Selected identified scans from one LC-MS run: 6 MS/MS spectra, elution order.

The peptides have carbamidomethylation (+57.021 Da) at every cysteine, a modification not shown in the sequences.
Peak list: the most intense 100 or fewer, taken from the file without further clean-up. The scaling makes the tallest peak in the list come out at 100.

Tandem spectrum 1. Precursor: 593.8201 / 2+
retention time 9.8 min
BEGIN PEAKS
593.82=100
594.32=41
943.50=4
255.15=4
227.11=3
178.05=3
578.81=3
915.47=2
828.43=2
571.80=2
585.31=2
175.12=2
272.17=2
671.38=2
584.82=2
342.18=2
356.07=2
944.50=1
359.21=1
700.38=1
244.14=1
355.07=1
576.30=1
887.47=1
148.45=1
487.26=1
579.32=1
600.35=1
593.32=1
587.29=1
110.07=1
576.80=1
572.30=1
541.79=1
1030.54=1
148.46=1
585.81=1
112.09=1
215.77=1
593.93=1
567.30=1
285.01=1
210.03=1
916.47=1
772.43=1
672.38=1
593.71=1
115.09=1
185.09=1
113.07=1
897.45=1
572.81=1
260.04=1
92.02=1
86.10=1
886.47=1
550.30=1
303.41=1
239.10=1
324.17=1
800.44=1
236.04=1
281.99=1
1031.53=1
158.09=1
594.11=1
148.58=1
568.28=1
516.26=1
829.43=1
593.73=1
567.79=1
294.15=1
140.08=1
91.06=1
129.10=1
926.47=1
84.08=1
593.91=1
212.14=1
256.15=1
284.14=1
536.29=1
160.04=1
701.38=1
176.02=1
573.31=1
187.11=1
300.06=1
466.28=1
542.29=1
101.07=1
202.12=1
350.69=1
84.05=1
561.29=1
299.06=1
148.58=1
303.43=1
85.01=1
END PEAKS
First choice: SRGNTALQSPR
Chance of being right: 99%
Modifications: none
Error: +3.5 ppm
Share of listed intensity explained: 65%
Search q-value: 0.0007
Protein: HTH luxR-type domain-containing protein (NITINOP_2762, A0A0S4KYT6)
Measured neutral mass: 1185.626 Da
Order not shown by the fragments: none
Assignments: 84.05 = imm. Q-NH3; 86.10 = imm. L/I; 101.07 = imm. Q; 112.09 = imm. R-NH3; 158.09 = y1-NH3; 175.12 = y1; 185.09 = SP internal; 227.11 = b2-NH3; 244.14 = b2; 255.15 = y2-NH3; 256.15 = y2-NH3 isotope; 272.17 = y2; 284.14 = b3-NH3; 294.15 = b6^2+; 342.18 = y3-NH3; 350.69 = b7^2+; 359.21 = y3; 487.26 = y4; 516.26 = b5; 541.79 = y10-NH3^2+; 542.29 = y10-NH3^2+ isotope; 550.30 = y10^2+; 584.82 = parent-H2O^2+; 585.31 = parent-NH3^2+; 587.29 = b6; 593.82 = parent^2+; 600.35 = y5; 671.38 = y6; 672.38 = a7; 700.38 = b7; 701.38 = b7 isotope; 772.43 = y7; 800.44 = a8; 828.43 = b8; 829.43 = b8 isotope; 886.47 = y8; 887.47 = a9; 897.45 = b9-H2O; 915.47 = b9; 916.47 = b9 isotope; 926.47 = y9-NH3; 943.50 = y9; 944.50 = y9 isotope

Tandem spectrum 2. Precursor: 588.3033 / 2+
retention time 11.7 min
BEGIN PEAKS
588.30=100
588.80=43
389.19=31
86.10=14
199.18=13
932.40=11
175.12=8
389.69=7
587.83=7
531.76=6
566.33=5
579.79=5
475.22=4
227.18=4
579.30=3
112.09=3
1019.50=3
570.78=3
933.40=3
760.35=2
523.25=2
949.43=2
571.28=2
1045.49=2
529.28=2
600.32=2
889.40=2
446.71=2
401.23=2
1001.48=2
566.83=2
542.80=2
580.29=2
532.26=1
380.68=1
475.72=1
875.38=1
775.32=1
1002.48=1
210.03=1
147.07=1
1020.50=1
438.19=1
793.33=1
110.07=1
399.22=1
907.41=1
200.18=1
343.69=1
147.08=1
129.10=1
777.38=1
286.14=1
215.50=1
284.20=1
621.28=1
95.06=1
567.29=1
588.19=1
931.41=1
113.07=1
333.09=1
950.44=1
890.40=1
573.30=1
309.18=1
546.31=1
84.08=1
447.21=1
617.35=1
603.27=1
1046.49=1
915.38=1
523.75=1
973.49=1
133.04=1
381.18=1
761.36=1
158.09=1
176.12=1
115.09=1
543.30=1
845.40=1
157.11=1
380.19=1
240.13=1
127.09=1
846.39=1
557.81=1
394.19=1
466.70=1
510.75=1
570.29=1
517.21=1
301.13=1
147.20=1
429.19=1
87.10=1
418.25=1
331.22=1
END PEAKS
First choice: LLGDCAQSRR
Chance of being right: 99%
Modifications: only the fixed ones
Error: +3.7 ppm
Share of listed intensity explained: 86%
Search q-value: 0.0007
Protein: Mannosylglycerate hydrolase MGH1-like glycoside hydrolase domain-containing protein (NITINOP_0664, A0A0S4KMP4)
Measured neutral mass: 1174.592 Da
Order not shown by the fragments: none
Assignments: 86.10 = imm. L/I; 87.10 = imm. L/I isotope; 112.09 = imm. R-NH3; 133.04 = imm. C(cam); 157.11 = y1-H2O; 158.09 = y1-NH3; 175.12 = y1; 176.12 = y1 isotope; 199.18 = a2; 200.18 = a2 isotope; 227.18 = b2; 284.20 = b3; 286.14 = LGD internal; 309.18 = y5^2+; 331.22 = y2; 333.09 = GDC internal; 380.19 = y6-H2O^2+; 380.68 = y6-NH3^2+; 381.18 = y6-NH3^2+ isotope; 389.19 = y6^2+; 389.69 = y6^2+ isotope; 399.22 = b4; 401.23 = y3-NH3; 418.25 = y3; 438.19 = y7-NH3^2+; 446.71 = y7^2+; 447.21 = y7^2+ isotope; 466.70 = y8-NH3^2+; 475.22 = y8^2+; 475.72 = y8^2+ isotope; 523.25 = y9-NH3^2+; 523.75 = y9-NH3^2+ isotope; 529.28 = y4-NH3; 531.76 = y9^2+; 532.26 = y9^2+ isotope; 546.31 = y4; 579.30 = parent-H2O^2+; 579.79 = parent-NH3^2+; 580.29 = parent-NH3^2+ isotope; 588.30 = parent^2+; 588.80 = parent^2+ isotope; 600.32 = y5-NH3; 617.35 = y5; 760.35 = y6-NH3; 761.36 = y6-NH3 isotope; 777.38 = y6; 875.38 = y7-NH3; 931.41 = y8-H2O; 932.40 = y8-NH3; 933.40 = y8-NH3 isotope; 949.43 = y8; 950.44 = y8 isotope; 973.49 = a9; 1001.48 = b9; 1002.48 = b9 isotope; 1045.49 = y9-NH3; 1046.49 = y9-NH3 isotope

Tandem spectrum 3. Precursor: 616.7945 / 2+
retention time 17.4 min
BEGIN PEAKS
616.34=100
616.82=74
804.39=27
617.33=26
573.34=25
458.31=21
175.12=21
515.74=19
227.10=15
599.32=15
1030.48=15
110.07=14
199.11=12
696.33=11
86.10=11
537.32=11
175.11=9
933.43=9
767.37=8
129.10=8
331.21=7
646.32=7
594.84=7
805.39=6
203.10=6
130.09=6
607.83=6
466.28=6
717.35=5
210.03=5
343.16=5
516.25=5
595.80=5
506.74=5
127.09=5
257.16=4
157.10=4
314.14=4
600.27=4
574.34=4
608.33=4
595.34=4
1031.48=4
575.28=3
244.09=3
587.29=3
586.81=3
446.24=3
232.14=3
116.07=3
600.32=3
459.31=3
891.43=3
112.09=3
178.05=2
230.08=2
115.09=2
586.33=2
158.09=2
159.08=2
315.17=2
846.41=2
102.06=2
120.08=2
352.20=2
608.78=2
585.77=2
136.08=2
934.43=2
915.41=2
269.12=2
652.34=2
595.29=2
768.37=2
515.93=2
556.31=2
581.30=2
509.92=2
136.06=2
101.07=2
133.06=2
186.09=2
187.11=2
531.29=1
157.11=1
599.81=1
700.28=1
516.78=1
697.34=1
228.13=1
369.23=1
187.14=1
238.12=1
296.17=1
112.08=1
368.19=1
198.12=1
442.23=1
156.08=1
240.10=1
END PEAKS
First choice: TTPESAAEDVGR
Chance of being right: 99%
Modifications: none
Error: +5.2 ppm
Share of listed intensity explained: 25%
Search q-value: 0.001
Protein: Glycoside hydrolase, family 57 (NITINOP_0006, A0A0S4KKV4)
Measured neutral mass: 1231.574 Da
Order not shown by the fragments: none
Assignments: 102.06 = imm. E; 112.09 = imm. R-NH3; 157.11 = y1-H2O; 158.09 = y1-NH3; 175.11 = a2; 175.12 = y1; 203.10 = b2; 232.14 = y2; 314.14 = PES internal; 331.21 = y3; 446.24 = y4; 506.74 = y10-H2O^2+; 515.74 = y10^2+; 516.25 = y10^2+ isotope; 575.28 = y5; 646.32 = y6; 717.35 = y7; 804.39 = y8; 805.39 = y8 isotope; 915.41 = y9-H2O; 933.43 = y9; 934.43 = y9 isotope; 1030.48 = y10; 1031.48 = y10 isotope

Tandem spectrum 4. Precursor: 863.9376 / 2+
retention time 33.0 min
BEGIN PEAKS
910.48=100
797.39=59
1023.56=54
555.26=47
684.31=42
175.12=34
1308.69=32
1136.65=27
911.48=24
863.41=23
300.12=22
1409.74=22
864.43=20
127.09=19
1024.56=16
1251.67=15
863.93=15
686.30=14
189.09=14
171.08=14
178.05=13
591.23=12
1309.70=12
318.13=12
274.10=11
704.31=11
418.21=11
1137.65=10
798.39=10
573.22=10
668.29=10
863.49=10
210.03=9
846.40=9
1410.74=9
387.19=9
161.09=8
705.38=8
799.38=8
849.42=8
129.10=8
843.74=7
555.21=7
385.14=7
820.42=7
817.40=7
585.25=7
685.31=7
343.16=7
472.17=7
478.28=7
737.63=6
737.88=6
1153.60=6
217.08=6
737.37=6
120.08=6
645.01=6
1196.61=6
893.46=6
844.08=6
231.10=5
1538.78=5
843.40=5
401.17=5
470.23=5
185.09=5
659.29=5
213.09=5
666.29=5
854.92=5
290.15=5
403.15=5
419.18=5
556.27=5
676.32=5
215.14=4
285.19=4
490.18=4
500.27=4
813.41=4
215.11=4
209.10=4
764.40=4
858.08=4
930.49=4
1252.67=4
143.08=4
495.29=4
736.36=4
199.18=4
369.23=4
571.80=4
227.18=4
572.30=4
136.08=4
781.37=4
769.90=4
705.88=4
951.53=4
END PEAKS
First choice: TSETGDLILLEHQDR
Chance of being right: 99%
Modifications: none
Error: +4.2 ppm
Share of listed intensity explained: 73%
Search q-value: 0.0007
Protein: RNA polymerase subunit sigma-24 (NITINOP_1532, A0A0S4KVU3)
Measured neutral mass: 1725.861 Da
Order not shown by the fragments: none
Assignments: 161.09 = a2; 171.08 = b2-H2O; 175.12 = y1; 189.09 = b2; 199.18 = LI-CO internal; 213.09 = ET-H2O internal; 217.08 = SE internal; 227.18 = LI internal; 231.10 = ET internal; 274.10 = TGD internal; 290.15 = y2; 300.12 = b3-H2O; 318.13 = b3; 387.19 = TGDL internal; 401.17 = b4-H2O; 403.15 = ETGD internal; 418.21 = y3; 419.18 = b4; 555.26 = y4; 556.27 = y4 isotope; 573.22 = b6-H2O; 591.23 = b6; 666.29 = y5-H2O; 676.32 = a7; 684.31 = y5; 685.31 = y5 isotope; 686.30 = b7-H2O; 704.31 = b7; 705.38 = y12^2+; 705.88 = y12^2+ isotope; 769.90 = y13^2+; 797.39 = y6; 798.39 = y6 isotope; 799.38 = b8-H2O; 813.41 = y14^2+; 817.40 = b8; 854.92 = parent-H2O^2+; 863.93 = parent^2+; 864.43 = parent^2+ isotope; 910.48 = y7; 911.48 = y7 isotope; 930.49 = b9; 1023.56 = y8; 1024.56 = y8 isotope; 1136.65 = y9; 1137.65 = y9 isotope; 1251.67 = y10; 1252.67 = y10 isotope; 1308.69 = y11; 1309.70 = y11 isotope; 1409.74 = y12; 1410.74 = y12 isotope; 1538.78 = y13

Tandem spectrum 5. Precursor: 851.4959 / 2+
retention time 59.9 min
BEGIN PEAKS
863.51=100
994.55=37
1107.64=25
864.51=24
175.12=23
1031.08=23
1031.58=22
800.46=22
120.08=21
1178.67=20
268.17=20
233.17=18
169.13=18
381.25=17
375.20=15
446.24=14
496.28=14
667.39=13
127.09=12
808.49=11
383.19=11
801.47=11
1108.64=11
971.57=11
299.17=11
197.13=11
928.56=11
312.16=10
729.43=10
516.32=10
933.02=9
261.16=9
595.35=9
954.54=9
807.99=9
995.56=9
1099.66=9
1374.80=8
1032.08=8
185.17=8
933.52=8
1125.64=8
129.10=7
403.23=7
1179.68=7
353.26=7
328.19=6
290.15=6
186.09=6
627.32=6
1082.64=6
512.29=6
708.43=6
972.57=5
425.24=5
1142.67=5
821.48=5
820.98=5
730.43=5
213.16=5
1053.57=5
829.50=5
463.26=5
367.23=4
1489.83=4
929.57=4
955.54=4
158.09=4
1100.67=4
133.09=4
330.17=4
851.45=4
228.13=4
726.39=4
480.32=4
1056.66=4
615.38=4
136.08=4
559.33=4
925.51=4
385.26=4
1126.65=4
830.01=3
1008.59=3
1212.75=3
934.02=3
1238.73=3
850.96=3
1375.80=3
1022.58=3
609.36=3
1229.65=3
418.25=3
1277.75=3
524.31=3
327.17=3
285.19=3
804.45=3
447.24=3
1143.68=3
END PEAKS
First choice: VIDPVALMPVPANPLR
Chance of being right: 99%
Modifications: none
Error: +7.3 ppm
Share of listed intensity explained: 43%
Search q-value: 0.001
Protein: Uncharacterized protein (NITINOP_1581, A0A0S4KQ46)
Measured neutral mass: 1700.977 Da
Order not shown by the fragments: V1-I2, P9-V10, P11-N13, P14-L15
Assignments: 158.09 = y1-NH3; 175.12 = y1; 185.17 = a2; 213.16 = b2; 268.17 = PVA internal; 312.16 = DPV internal; 328.19 = b3; 381.25 = PVAL internal; 383.19 = DPVA internal; 385.26 = y3; 425.24 = b4; 512.29 = PVALM internal; 524.31 = b5; 595.35 = b6; 667.39 = y6; 708.43 = b7; 863.51 = y8; 864.51 = y8 isotope; 994.55 = y9; 995.56 = y9 isotope; 1107.64 = y10; 1108.64 = y10 isotope; 1178.67 = y11; 1179.68 = y11 isotope; 1277.75 = y12; 1374.80 = y13; 1375.80 = y13 isotope; 1489.83 = y14

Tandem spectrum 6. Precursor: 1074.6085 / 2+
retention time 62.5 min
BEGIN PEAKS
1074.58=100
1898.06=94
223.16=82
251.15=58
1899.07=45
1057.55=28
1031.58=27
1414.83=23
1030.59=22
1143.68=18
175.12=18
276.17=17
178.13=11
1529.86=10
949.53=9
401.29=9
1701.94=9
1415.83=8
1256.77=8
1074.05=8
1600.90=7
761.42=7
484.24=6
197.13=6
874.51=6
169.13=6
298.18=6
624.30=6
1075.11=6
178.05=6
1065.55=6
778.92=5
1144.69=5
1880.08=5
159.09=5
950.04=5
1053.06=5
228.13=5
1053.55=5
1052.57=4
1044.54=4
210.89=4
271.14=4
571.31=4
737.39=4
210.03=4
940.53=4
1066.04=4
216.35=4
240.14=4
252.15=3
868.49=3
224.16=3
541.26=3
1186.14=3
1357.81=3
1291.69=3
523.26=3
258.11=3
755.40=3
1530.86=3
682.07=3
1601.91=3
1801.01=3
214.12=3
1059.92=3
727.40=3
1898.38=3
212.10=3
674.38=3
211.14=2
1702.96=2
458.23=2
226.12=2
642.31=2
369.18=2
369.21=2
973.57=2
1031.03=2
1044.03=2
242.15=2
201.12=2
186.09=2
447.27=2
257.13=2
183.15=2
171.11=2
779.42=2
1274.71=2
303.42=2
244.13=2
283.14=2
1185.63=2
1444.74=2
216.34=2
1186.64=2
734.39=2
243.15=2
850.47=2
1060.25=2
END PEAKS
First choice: HIPVTADGTIIGVLSASDLLR
Chance of being right: 99%
Modifications: none
Error: +3.5 ppm
Share of listed intensity explained: 60%
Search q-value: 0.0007
Protein: CBS domain-containing protein (NITINOP_1780, A0A0S4KQN3)
Measured neutral mass: 2147.202 Da
Order not shown by the fragments: H1-I2, A16-D18
Assignments: 169.13 = PV-CO internal; 171.11 = IG internal; 175.12 = y1; 183.15 = IP-CO internal; 197.13 = PV internal; 201.12 = VT internal; 211.14 = IP internal; 223.16 = a2; 224.16 = a2 isotope; 251.15 = b2; 252.15 = b2 isotope; 298.18 = PVT internal; 369.21 = PVTA internal; 401.29 = y3; 447.27 = b4; 484.24 = PVTAD internal; 541.26 = PVTADG internal; 674.38 = y6; 734.39 = b7; 761.42 = y7; 874.51 = y8; 940.53 = y19-H2O^2+; 949.53 = y19^2+; 950.04 = y19^2+ isotope; 973.57 = y9; 1030.59 = y10; 1143.68 = y11; 1144.69 = y11 isotope; 1256.77 = y12; 1274.71 = b13; 1357.81 = y13; 1414.83 = y14; 1415.83 = y14 isotope; 1529.86 = y15; 1530.86 = y15 isotope; 1600.90 = y16; 1601.91 = y16 isotope; 1701.94 = y17; 1702.96 = y17 isotope; 1801.01 = y18; 1880.08 = y19-H2O; 1898.06 = y19; 1899.07 = y19 isotope

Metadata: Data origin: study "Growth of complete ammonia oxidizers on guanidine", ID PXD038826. The analysed material came from Candidatus Nitrospira inopinata. Cells lysed in urea/thiourea, reduced with DTT, alkylated with iodoacetamide, trypsin digested, desalted on C18 ZipTips; nanoLC-MS on Q Exactive HF, Orbitrap MS 350-1550 m/z at 120,000 resolution. Digest: trypsin. Instrument = Q Exactive HF; fragmentation = HCD.